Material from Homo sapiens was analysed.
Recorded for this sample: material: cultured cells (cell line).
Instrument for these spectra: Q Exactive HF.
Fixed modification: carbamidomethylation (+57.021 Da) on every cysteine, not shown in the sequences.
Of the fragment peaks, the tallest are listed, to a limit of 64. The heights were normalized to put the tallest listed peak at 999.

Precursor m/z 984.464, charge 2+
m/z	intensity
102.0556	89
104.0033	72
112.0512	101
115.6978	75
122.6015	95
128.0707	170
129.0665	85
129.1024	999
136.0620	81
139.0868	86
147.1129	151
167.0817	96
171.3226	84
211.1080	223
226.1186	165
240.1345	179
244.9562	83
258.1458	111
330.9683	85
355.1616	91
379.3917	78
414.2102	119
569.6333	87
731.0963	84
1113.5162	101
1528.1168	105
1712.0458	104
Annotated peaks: nothing assigned
Interpretation: no reliable match
Measured neutral mass: 1966.913 Da